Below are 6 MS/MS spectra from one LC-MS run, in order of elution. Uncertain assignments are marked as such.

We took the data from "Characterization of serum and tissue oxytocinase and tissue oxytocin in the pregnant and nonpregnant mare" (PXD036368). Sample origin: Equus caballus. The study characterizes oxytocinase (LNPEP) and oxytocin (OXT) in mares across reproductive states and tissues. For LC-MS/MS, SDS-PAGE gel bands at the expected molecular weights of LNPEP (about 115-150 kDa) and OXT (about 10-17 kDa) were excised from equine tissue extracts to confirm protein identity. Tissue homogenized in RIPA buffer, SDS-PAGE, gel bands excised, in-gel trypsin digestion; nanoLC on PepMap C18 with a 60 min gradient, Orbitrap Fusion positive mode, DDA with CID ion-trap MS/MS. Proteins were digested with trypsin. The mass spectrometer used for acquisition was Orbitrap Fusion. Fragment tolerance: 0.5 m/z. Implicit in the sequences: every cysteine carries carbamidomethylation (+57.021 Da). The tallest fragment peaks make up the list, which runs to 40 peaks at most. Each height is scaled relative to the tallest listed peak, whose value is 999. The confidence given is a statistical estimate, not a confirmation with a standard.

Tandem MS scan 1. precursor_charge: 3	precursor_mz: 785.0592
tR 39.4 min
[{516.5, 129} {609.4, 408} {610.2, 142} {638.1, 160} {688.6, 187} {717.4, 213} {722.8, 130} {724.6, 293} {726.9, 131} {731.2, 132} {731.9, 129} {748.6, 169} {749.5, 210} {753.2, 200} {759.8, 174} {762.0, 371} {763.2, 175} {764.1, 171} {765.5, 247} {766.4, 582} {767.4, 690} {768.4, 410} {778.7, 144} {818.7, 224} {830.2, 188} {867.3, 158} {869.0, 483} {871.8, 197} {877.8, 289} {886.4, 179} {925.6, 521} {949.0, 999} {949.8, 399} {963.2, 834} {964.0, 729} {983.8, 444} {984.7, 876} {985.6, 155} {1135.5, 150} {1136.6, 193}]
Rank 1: HYKDAKDVFLGTFLYEYSR isolated at M+1
Confidence in the match: more likely than not, 70%
Interpreted peaks: 717.4: y5, 830.2: y6, 1135.5: y9, 609.4: b10^2+, 638.1: b11^2+, 688.6: b12^2+, 762.0: b13^2+, 818.7: b14^2+, 726.9: b18^3+, 778.7: precursor-H2O^3+

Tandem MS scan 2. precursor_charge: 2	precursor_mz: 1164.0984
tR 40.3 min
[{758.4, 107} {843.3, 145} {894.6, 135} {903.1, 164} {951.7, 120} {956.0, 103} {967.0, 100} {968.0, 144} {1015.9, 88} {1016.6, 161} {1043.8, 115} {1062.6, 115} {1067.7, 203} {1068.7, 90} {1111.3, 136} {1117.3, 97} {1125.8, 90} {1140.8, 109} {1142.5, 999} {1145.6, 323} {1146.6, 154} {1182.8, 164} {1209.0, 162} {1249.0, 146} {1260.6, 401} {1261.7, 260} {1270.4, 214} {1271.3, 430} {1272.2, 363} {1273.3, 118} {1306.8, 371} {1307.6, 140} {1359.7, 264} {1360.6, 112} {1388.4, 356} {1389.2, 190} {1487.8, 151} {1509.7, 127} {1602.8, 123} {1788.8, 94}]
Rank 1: AAVLALWDKVN[Deamidated]EEEVGGEALGR
Confidence in the match: highly likely, 90%
Interpreted peaks: 758.4: y8, 1016.6: y10, 1145.6: y11, 1260.6: y12, 1359.7: y13, 1487.8: y14, 1602.8: y15, 1788.8: y16, 1043.8: y19^2+, 1067.7: b10, 1182.8: b11, 951.7: y17^2+ or b9-NH3, 1068.7: b10 M+1, 1146.6: y11 M+1, 1261.7: y12 M+1, 1360.6: y13 M+1

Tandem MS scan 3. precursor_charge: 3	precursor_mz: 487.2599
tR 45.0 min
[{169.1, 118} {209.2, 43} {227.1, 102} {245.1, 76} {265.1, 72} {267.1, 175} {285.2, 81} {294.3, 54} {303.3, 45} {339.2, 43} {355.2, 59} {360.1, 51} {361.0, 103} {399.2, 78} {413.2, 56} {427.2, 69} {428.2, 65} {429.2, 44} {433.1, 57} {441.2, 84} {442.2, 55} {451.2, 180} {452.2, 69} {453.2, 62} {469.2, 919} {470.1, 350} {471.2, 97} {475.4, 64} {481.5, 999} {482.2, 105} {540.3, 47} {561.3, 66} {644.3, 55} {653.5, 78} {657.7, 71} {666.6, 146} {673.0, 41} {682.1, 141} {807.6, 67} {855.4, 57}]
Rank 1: PGALSNLSDLHAHK
Confidence in the match: almost certain, 99%
Interpreted peaks: 355.2: y3, 303.3: y5^2+, 361.0: y6^2+, 807.6: y7, 561.3: y10^2+, 682.1: y13^2+, 339.2: b4, 540.3: b6, 855.4: b9, 267.1: y2-NH3, 481.5: precursor-H2O^3+

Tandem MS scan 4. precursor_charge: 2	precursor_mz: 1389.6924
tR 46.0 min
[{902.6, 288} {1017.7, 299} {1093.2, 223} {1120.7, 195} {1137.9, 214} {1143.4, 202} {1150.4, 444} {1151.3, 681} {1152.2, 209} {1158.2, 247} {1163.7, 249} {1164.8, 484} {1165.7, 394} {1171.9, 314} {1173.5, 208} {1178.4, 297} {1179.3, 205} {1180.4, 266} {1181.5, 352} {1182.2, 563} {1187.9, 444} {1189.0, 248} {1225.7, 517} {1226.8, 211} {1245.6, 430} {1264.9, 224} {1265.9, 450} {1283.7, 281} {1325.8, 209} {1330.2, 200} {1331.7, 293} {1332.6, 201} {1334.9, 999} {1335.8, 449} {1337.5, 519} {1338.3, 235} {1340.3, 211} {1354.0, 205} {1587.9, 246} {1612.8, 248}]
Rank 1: IVYNN[Deamidated]ADGTEINEVEVDPVTTFPLK
Confidence in the match: less likely, 25%
Runners-up: IVYN[Deamidated]NADGTEINEVEVDPVTTFPLK - less likely, 25%
Positional isomers that this scan does not fully resolve.
Interpreted peaks (first sequence): 902.6: y8, 1017.7: y9, 1245.6: y11, 1587.9: y14, 1283.7: y23^2+, 1173.5: b11-H2O, 1163.7: a11

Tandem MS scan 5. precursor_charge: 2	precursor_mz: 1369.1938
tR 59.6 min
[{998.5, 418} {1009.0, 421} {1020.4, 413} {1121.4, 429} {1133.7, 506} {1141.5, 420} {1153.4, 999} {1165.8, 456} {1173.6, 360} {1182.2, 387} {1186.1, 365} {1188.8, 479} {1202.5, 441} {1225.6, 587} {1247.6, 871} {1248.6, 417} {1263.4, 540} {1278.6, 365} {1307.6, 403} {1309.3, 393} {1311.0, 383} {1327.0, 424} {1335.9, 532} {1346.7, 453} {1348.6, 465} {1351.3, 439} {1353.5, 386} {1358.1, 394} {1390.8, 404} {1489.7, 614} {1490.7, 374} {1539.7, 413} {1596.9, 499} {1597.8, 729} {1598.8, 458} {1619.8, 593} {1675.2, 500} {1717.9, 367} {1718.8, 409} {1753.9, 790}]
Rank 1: VQYTAYEEGVHLVEVLYDDVAVPK isolated at M+1
Confidence in the match: about even, 55%
Interpreted peaks: 1247.6: y11, 1346.7: y12, 1596.9: y14, 1173.6: y21^2+, 1390.8: b12, 1489.7: b13, 1717.9: b15, 1248.6: y11 M+1, 1490.7: b13 M+1, 1718.8: b15 M+1

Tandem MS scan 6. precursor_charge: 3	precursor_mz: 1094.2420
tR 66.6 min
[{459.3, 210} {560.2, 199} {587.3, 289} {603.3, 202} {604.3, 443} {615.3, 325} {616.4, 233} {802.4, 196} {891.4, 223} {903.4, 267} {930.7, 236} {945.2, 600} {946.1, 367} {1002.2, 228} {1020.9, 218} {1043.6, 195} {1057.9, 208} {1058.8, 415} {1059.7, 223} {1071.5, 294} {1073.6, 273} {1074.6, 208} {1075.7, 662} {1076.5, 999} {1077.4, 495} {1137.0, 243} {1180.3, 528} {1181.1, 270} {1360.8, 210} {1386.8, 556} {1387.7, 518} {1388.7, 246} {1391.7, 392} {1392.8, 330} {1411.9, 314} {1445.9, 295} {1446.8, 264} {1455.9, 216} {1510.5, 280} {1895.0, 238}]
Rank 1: SAASYALGSISVGN[Deamidated]LPEYLPFVLQEITSQPK
Confidence in the match: about even, 50%
Runners-up: SAASYALGSISVGNLPEYLPFVLQEITSQPK isolated at M+1 - less likely, 20%
Either deamidation, or the instrument picked a heavier isotope.
Interpreted peaks (first sequence): 459.3: y4, 560.2: y5, 802.4: y7, 930.7: y8, 1043.6: y9, 1386.8: y12, 945.2: y16^2+, 1058.8: y18^2+, 1137.0: y20^2+, 1180.3: y21^2+, 891.4: b18^2+, 1895.0: b19, 1411.9: b27^2+, 903.4: b10-H2O, 1510.5: b29-H2O^2+, 1387.7: y12 M+1